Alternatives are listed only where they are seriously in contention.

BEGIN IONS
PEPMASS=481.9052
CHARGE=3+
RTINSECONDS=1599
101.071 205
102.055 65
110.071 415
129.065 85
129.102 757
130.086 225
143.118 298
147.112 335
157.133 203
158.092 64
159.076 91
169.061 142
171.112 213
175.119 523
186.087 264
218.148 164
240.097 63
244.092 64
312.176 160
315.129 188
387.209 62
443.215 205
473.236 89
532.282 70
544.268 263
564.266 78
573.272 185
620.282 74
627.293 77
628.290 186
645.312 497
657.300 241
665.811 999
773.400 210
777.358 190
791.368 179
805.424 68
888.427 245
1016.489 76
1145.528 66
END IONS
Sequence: IGQEQDKTTMHR - 0.99
Modifications: none
Calculated mass: 1442.6936 Da
Precursor error: +0.1 ppm
Matched intensity: 69%
Cleavages seen: 11 of 11
Organism: Saccharomyces cerevisiae
Precursor neutral mass: 1442.694 Da
Peak annotations:
y11^2+ 665.811
y1 175.119
y5 645.312
H immonium 110.071
a2 143.118
int(GQ) 186.087
y4 544.268
y7 888.427
y11-NH3^2+ 657.300
b2 171.112
y6 773.400
y3 443.215
Q immonium 101.071
int(GQE) 315.129
y5-NH3 628.290
y9^2+ 573.272
y2 312.176
int(QDKT) 473.236
y9-H2O^2+ 564.266
y5-H2O 627.293
y8 1016.489
y9 1145.528
E immonium 102.055
int(QD) 244.092
y1-NH3 158.092
y6^2+ 387.209

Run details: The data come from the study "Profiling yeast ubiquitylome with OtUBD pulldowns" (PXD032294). This sample is of Saccharomyces cerevisiae origin. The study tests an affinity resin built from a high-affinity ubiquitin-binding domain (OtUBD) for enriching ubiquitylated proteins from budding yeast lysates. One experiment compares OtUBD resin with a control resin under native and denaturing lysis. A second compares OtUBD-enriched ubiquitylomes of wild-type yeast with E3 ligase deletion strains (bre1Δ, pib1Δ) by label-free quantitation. The peptides result from digestion with trypsin. Instrument used: Q Exactive.